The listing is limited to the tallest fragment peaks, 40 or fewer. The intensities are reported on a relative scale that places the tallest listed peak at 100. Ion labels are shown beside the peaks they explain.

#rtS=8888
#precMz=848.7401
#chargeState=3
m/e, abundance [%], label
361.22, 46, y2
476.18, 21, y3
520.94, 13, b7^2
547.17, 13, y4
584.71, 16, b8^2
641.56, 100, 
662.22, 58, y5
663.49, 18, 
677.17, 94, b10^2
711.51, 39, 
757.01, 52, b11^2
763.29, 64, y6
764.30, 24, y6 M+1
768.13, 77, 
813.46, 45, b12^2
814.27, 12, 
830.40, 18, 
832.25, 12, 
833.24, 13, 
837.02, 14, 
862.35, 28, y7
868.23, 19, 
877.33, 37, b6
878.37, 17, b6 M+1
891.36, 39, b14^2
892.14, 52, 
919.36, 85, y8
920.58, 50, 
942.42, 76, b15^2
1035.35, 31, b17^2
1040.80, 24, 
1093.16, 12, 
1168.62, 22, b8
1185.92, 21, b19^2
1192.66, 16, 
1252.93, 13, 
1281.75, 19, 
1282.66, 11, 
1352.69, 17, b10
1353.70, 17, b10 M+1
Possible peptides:
* [TMT6plex]-QDFDAAYQIAC[Carbamidomethyl]LGVTDADWR (99%)
Modifications: a TMT 6/10/11-plex tag on the N-terminus and carbamidomethylation on C11; Elemental formula: C109[13C]4H167N28[15N]O36S; Monoisotopic mass: 2543.1954 Da; Precursor error: +1.2 ppm; Bonds covered: 13 of 19; Protein: Intraflagellar transport protein 122 homolog (PAPYR_6413, A0ABQ8UJX9); Residues: 748-767; Taxon: Paratrimastix pyriformis

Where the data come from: In terms of species, the sample is from Paratrimastix pyriformis. Recorded for this sample: material: cells; tmt channels: differential centrifugation subcellular fractions (LOPIT). Digestion enzyme: trypsin. Tandem mass spectra were obtained on Orbitrap Fusion by means of CID fragmentation. The fragment scans are low resolution (about ±0.5 m/z).